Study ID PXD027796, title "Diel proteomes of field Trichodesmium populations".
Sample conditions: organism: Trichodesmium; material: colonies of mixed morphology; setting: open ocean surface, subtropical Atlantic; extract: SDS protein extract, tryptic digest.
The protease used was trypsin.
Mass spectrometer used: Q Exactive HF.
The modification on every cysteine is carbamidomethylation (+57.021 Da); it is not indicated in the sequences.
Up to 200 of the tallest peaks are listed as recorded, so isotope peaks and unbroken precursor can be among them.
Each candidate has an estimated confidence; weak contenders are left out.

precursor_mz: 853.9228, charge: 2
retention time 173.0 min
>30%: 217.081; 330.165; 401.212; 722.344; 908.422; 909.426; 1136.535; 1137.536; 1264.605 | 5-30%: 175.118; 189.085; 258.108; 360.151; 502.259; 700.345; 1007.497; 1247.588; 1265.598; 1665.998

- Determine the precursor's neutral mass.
  Multiplying (m/z − 1.00728) by 2 gives a neutral mass of 1705.831 Da.

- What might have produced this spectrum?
  1. SEILQEVWGYTPER: near certain, 99%

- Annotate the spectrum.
  908.422 [y7], 217.081 [b2], 330.165 [b3], 401.212 [y3], 722.344 [y6], 1136.535 [y9], 909.426 [y7 iso1], 1137.536 [y9 iso1], 1264.605 [y10], 1265.598 [y10 iso1], 502.259 [y4], 1007.497 [y8], 175.118 [y1], 700.345 [b6], 258.108 [internal-QE], 189.085 [a2]

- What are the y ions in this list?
  y1, y3, y4, y6, y7, y8, y9 and y10.

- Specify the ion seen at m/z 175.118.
  The signal at m/z 175.118 corresponds to y1, namely the last residue (R), charge 1+.

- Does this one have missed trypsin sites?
  No missed cleavages.